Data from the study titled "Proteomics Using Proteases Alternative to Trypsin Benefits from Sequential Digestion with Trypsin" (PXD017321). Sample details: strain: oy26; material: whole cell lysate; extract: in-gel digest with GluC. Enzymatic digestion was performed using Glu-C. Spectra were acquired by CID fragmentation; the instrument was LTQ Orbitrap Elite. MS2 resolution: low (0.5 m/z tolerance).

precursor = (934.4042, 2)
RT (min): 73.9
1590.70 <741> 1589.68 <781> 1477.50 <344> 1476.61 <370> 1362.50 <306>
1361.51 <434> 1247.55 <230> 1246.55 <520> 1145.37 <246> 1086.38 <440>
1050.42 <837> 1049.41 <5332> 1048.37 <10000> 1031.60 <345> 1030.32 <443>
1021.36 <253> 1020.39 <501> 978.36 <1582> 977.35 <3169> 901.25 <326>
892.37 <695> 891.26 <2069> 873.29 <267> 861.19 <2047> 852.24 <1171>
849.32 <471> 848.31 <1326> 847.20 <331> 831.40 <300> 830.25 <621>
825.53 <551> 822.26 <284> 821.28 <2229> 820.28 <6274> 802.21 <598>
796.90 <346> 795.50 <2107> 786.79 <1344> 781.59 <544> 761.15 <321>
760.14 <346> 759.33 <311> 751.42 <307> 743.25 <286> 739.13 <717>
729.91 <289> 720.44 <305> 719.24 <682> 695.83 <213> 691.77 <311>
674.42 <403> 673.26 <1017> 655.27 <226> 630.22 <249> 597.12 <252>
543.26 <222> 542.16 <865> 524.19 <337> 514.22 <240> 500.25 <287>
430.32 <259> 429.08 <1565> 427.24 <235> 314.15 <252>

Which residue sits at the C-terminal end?
That is glutamate (E).

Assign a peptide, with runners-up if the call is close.
FASRQEEEAPTDDLME
Certainty: confident, 99%

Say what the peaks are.
719.24 b(6), 786.79 b(14)-NH3++ or b(14)-H2O++, 795.50 b(14)++, 802.21 y(7)-H2O, 820.28 y(7), 821.28 y(7) isotope, 830.25 b(7)-H2O, 848.31 b(7), 849.32 b(7) isotope, 861.19 y(15)++ or b(15)++, 873.29 y(8)-H2O, 891.26 y(8), 892.37 y(8) isotope, 977.35 b(8), 978.36 b(8) isotope, 1030.32 b(9)-H2O, 1048.37 b(9), 1049.41 b(9) isotope, 1145.37 b(10), 1246.55 b(11), 1247.55 b(11) isotope, 1361.51 b(12), 1362.50 b(12) isotope, 1476.61 b(13), 1477.50 b(13) isotope, 1589.68 b(14), 1590.70 b(14) isotope

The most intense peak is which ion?
It is b(9) at m/z 1048.37: the first 9 residues (FASRQEEEA), charge 1+.

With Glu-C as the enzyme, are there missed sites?
3, located after E6, E7 and E8.